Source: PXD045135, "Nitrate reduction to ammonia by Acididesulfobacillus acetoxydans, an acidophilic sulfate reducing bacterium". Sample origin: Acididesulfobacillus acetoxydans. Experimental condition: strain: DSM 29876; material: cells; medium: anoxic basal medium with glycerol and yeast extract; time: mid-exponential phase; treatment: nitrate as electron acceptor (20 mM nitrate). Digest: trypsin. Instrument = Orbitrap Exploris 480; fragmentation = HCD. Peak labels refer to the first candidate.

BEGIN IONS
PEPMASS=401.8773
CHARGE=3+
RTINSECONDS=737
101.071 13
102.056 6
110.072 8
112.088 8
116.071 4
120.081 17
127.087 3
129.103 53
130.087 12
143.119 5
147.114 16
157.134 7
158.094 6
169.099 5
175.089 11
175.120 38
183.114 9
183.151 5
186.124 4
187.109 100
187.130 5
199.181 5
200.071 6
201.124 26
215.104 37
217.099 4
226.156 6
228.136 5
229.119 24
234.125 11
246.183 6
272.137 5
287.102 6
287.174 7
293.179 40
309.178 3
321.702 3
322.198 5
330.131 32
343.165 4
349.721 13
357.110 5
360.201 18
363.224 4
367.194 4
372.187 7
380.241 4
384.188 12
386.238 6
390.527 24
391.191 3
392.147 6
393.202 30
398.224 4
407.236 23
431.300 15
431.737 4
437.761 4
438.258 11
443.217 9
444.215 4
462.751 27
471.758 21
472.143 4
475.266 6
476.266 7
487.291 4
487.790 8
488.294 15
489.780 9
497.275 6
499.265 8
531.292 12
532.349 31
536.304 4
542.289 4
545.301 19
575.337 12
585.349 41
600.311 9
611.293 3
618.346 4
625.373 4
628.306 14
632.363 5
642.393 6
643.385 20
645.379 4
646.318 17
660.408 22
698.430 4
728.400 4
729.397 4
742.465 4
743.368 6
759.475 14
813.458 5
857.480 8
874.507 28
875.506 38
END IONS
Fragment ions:
Imm-E	102.06
Imm-R-NH3	112.09
Imm-F	120.08
y1-NH3	158.09
y1	175.12
a2	234.13
y5++	293.18
y6++	349.72
y3	360.20
internal FED	392.15
y7-H2O++	398.22
y7++	407.24
y8-H2O++	462.75
y8++	471.76
y4	488.29
y5	585.35
y6	698.43
y7	813.46
Suggested sequence: NFEDLPKNAR (very strong, 99%)
PTMs: none | Molecular formula: C52H82N16O17 | Calculated mass: 1202.6044 Da | Bonds covered: 7 of 9 | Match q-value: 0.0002 | Organism: Acididesulfobacillus acetoxydans | Observed mass: 1202.610 Da | Residues whose order the peaks leave open: N1-F2, N8-A9
Probably co-isolated: IDVDVQTGKVK/3 at m/z 401.23, with y1 147.11, b2 229.12, y2 246.18, y4 431.30, b4 443.22, y5 532.35, y6 660.41, y7 759.48, y8 874.51